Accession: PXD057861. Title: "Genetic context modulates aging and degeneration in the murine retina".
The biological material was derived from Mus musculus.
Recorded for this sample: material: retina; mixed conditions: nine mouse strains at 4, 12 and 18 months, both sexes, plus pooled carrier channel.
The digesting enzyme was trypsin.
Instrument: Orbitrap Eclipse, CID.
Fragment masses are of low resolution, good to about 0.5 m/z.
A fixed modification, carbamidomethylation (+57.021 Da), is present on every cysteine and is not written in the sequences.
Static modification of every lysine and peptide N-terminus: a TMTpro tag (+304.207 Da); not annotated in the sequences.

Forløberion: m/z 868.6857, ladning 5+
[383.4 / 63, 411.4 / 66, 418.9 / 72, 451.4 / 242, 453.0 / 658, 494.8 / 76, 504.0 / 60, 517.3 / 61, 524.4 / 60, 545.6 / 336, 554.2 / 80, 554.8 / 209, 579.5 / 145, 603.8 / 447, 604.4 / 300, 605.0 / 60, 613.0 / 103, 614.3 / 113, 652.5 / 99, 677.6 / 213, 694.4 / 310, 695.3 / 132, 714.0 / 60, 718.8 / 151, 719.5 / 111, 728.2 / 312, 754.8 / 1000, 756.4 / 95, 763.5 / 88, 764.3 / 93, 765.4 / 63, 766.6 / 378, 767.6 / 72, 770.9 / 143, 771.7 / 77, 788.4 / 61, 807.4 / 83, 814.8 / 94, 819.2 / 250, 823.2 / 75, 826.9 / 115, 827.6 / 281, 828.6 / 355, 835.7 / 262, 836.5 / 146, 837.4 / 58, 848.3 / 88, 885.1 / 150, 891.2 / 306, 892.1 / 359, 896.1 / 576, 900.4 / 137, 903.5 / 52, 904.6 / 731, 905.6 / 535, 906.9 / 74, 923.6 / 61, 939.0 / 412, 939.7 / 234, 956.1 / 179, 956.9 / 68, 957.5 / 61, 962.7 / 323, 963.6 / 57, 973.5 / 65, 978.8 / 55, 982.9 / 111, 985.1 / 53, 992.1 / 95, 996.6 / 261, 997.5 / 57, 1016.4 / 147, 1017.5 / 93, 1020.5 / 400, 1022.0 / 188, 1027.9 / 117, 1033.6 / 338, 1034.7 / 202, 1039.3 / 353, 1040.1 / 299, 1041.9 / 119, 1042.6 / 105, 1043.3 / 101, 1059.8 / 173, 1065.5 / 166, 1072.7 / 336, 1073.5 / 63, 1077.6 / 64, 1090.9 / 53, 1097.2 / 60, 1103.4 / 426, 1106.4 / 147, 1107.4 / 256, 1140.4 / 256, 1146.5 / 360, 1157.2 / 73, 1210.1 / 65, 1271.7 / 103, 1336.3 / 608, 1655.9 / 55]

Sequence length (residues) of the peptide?
Length: 31 residues.

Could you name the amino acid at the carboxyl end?
Lysine (K).

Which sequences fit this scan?
YIAIASTTVETAEPEKEVEPALELLEPIDQK
Posterior probability: 0.99
Other possibilities: none

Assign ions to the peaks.
y1 +K (451.4) | y2 +Q (579.5) | y3 +D (694.4) | y4 +I (807.4) | y5 +P (904.6) | y5^2 (453.0) | y6 +E (1033.6) | y6^2 (517.3) | y7 +L (1146.5) | y12^2 (835.7) | y13^2 +E (900.4) | y18^3 (896.1) | y19^3 +E (939.0) | y20^3 +A (962.7) | y22^3 +ET (1039.3) | y23^3 +V (1072.7) | b3 +YIA (652.5) | b6 +IAS (923.6) | b9^2 +TTV (613.0) | b16^2 (1157.2) | b18^2 +EV (1271.7) | a7 or y21^3 (996.6) | y3 isotope (695.3) | y5 isotope (905.6) | y6 isotope (1034.7)

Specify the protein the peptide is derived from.
Rab GDP dissociation inhibitor alpha (Gdi1, P50396), residues 349 to 379.